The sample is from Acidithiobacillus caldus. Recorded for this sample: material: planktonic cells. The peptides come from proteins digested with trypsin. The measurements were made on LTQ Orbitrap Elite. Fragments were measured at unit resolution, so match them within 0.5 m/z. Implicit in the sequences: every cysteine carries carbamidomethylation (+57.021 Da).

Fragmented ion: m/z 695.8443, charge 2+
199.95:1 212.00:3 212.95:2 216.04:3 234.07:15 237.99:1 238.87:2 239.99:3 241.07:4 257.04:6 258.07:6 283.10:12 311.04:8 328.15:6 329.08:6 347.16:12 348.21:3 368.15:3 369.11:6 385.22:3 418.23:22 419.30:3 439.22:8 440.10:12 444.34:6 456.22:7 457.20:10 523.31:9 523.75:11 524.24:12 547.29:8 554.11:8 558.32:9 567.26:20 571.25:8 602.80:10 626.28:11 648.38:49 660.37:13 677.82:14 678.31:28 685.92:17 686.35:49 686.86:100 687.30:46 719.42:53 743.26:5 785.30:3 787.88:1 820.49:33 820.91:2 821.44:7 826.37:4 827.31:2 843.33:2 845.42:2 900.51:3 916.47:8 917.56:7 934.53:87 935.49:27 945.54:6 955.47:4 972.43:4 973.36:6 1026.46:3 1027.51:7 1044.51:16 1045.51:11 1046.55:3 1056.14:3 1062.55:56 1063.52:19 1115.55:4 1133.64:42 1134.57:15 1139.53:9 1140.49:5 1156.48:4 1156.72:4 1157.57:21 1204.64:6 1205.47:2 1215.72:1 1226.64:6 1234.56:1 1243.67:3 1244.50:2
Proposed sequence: AN[+0.9840]AAQNTATEALSK
Estimated confidence: 0.95
PTMs: deamidation on N2
Formula: C56H95N17O24
Calculated mass: 1389.6736 Da
Explained intensity: 69%
Bond coverage: 12 of 13
Source protein: Lipoprotein (BAE27_07900, A0A1E7YZ59)
Location: 49-62
Organism: Acidithiobacillus caldus
Neutral mass: 1389.674 Da
Stretches of unproven order: S13-K14
Fragment annotation: 234.07 is y2, 241.07 is b3-17, 258.07 is b3, 311.04 is b4-18, 347.16 is y3, 418.23 is y4, 419.30 is y4 13C, 439.22 is b5-18, 440.10 is b5-17, 457.20 is b5, 547.29 is y5, 554.11 is b6-17, 558.32 is y11-18^2, 567.26 is y11^2, 571.25 is b6, 602.80 is y12^2, 648.38 is y6, 660.37 is y13^2, 686.86 is prec-18^2, 719.42 is y7, 743.26 is b8, 820.49 is y8, 826.37 is b9-18, 916.47 is y9-18, 934.53 is y9, 935.49 is y9 13C, 945.54 is a10, 955.47 is b10-18, 973.36 is b10, 1026.46 is b11-18, 1027.51 is b11-17, 1044.51 is b11, 1062.55 is y10, 1063.52 is y10 13C, 1115.55 is y11-18, 1133.64 is y11, 1134.57 is y11 13C, 1139.53 is b12-18, 1157.57 is b12, 1204.64 is y12, 1205.47 is y12 13C, 1226.64 is b13-18